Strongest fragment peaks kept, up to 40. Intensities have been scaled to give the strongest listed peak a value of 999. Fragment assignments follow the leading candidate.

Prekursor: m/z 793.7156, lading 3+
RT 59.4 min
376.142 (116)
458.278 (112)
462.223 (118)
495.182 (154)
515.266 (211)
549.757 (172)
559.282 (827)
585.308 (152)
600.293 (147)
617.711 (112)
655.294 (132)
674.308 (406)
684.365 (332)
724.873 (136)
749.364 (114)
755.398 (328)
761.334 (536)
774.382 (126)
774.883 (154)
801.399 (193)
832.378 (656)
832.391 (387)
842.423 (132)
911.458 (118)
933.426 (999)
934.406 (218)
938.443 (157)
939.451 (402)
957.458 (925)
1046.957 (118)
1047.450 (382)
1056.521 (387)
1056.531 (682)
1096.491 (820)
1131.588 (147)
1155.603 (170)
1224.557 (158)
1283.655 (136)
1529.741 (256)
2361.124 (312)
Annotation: y4 (462.22), y5 (559.28), y6 (674.31), y7 (761.33), y8 (832.38), y9 (933.43), y10 (1096.49), y11 (1224.56), b5 (585.31), b6 (684.37), b7 (755.40), b8 (842.42), b9 (957.46), b10 (1056.53), b11 (1155.60), b12 (1283.66), b14++ (774.38), b9-H2O (939.45), b14-H2O (1529.74), b15-NH3++ (801.40), b14++ isotope (774.88)
Peptide candidates: {"REDLAVASDVVQYTASDPDTAR": "99%"}
Mods: none; Elemental formula: C99H159N29O39; Intensity explained: 70%; Bonds covered: 14 of 21; Protein: Cadherin-1 (LOC116047882, A0A8C9XD45); Location: 522-543; Precursor neutral mass: 2378.125 Da; Order not fixed by the main ion series: R1-A5, D19-R22

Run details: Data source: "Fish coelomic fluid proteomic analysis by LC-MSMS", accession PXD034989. The protease used was trypsin. The mass spectrometer used for acquisition was timsTOF Pro.